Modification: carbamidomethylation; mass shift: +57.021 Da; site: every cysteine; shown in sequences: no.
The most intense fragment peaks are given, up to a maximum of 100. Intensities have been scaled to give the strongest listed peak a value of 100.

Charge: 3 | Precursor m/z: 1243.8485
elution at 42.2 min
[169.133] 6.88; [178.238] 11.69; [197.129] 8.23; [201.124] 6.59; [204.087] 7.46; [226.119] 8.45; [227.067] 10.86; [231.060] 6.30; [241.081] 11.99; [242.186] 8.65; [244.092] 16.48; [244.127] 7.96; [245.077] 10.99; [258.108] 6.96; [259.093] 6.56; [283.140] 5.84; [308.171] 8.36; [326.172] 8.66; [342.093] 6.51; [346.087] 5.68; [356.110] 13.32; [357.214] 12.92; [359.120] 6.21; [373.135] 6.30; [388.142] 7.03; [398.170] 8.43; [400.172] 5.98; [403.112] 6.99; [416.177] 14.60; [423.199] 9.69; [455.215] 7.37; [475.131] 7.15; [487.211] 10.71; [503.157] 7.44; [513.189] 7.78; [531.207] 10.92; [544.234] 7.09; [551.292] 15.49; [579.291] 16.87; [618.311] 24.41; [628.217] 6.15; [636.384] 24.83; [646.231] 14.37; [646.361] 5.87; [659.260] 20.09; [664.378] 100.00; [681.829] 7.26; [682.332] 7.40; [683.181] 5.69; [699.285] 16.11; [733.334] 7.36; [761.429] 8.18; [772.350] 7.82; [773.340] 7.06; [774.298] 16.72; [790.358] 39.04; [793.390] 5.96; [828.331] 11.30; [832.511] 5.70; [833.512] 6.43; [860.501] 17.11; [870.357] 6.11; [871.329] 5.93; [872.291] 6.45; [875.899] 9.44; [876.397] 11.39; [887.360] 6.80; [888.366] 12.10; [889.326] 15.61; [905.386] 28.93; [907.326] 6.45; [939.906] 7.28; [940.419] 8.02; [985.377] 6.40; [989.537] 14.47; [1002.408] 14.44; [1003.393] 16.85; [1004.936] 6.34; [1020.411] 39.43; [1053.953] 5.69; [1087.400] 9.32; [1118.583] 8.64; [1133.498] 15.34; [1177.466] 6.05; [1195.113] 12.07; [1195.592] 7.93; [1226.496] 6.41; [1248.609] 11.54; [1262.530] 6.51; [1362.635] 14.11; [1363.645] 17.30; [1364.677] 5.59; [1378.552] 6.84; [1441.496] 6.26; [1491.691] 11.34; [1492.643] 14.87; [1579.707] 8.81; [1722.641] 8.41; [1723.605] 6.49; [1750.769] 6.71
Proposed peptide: LKDLGHPVEEEDESGDQEDDDDEIDDGDKDQDI
Certainty: 99%
Close rivals: none
PTMs: none
Formula: C149H225N39O73
Calculated mass: 3728.5093 Da
Precursor error: +3.9 ppm
Intensity explained: 65%
Cleavages seen: 19 of 32
Taxon: Mus musculus
Precursor neutral mass: 3728.524 Da
Stretches of unproven order: L1-K2, L4-H6, E11-D12, S14-D16, K29-I33
Assigned peaks: 169.133 int. PV-CO, 197.129 int. PV, 227.067 int. ED-H2O, 231.060 int. DD, 241.081 int. EE-H2O, 242.186 b2, 244.092 int. DQ, 244.127 int. KD, 245.077 int. ED, 258.108 int. QE, 259.093 int. EE, 308.171 int. LGH, 326.172 int. PVE, 346.087 int. DDD, 357.214 b3, 359.120 int. DQD, 373.135 int. DQE, 403.112 int. DDGD, 416.177 int. DGDK, 423.199 int. DLGH, 455.215 int. PVEE, 475.131 int. EDDD, 487.211 int. DKDQ, 503.157 int. EEED, 618.311 y5, 636.384 a6, 646.361 b6-H2O, 664.378 b6, 681.829 b12^2, 682.332 b12^2 13C, 699.285 int. PVEEED, 733.334 y6, 761.429 b7, 772.350 y7-H2O, 773.340 y7-NH3, 790.358 y7, 860.501 b8, 875.899 b16^2, 876.397 b16^2 13C, 887.360 y8-H2O, 888.366 y8-NH3, 905.386 y8, 939.906 b17^2, 989.537 b9, 1002.408 y9-H2O, 1003.393 y9-NH3, 1020.411 y9, 1118.583 b10, 1133.498 y10, 1262.530 y11, 1362.635 b12, 1363.645 b12 13C, 1491.691 b13, 1722.641 y15, 1750.769 b16

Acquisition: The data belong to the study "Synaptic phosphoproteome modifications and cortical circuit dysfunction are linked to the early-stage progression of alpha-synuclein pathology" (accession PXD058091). The sample was prepared from Mus musculus. Protein digestion was performed with trypsin. Acquired on Orbitrap Fusion Lumos with HCD.